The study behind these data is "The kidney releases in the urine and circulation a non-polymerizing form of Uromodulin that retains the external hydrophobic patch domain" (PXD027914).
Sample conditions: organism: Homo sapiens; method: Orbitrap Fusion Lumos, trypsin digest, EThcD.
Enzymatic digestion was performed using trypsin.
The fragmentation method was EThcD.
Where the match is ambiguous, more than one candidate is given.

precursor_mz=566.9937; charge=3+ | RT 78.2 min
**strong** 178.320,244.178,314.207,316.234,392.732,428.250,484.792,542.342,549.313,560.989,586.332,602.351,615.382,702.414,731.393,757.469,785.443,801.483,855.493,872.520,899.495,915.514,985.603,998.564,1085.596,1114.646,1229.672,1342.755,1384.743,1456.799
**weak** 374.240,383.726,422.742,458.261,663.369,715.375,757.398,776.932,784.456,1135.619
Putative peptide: LKGTPTSVALEDLNLK (99%)
Formula: C75H131N19O25; Explained intensity: 90%; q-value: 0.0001; Precursor neutral mass: 1697.959 Da
Annotated peaks:
244.18 z2
316.23 c3
374.24 y3
383.73 b8-H2O 2+
392.73 b8 2+
422.74 y7 2+
428.25 b9 2+
458.26 y8 2+
484.79 b10 2+
549.31 b11 2+
560.99 prec-H2O 3+
586.33 z5
602.35 y5
615.38 c6
663.37 b13 2+
702.41 c7
715.38 z6
731.39 y6
776.93 b15 2+
784.46 b8
785.44 c15 2+
801.48 c8
855.49 b9
872.52 c9
899.50 z8
915.51 y8
985.60 c10
998.56 z9
1085.60 z10
1114.65 c11
1229.67 c12
1342.76 c13
1384.74 z13
1456.80 c14